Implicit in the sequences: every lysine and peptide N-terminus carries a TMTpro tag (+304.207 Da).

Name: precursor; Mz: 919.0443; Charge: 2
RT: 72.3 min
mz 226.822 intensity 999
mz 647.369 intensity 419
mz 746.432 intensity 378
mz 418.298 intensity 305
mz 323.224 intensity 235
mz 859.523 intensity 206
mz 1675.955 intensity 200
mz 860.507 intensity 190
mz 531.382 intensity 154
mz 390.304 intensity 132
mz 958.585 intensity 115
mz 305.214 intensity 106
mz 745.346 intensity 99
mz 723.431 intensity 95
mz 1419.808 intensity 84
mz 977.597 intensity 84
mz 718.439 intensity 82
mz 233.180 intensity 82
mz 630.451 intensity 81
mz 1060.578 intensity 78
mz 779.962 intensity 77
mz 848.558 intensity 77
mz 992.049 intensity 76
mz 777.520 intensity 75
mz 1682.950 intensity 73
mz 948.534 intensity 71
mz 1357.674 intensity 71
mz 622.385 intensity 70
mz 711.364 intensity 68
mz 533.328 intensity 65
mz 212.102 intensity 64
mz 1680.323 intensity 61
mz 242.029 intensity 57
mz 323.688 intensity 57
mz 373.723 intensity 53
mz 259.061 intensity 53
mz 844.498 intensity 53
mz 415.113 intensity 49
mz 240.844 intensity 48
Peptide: ILVFAEHTNGK 99%
Modifications: only the fixed ones
Molecular formula: C72[13C]14H139N17[15N]4O22
Error: -0.8 ppm
Bond coverage: 8 of 10
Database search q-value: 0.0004
Neutral mass: 1836.074 Da
Order taken from the database: N9-K11
Fragment assignments:
* 418.298 = b1
* 531.382 = b2
* 390.304 = a1
* 305.214 = tag ion
* 723.431 = y4
* 1419.808 = y10
* 977.597 = b6
* 630.451 = b3
* 1060.578 = y7
* 848.558 = b5
* 777.520 = b4
* 622.385 = y3

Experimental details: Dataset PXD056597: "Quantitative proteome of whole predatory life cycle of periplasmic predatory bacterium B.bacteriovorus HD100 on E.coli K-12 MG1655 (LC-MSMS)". Origin (species): Bdellovibrio bacteriovorus HD100. Recorded for this sample: strain: HD100 and K-12 MG1655; material: cell pellet; genotype: wild type; medium: Ca/HEPES buffer. The proteins had been digested by trypsin. Instrument for these spectra: Orbitrap Fusion Lumos.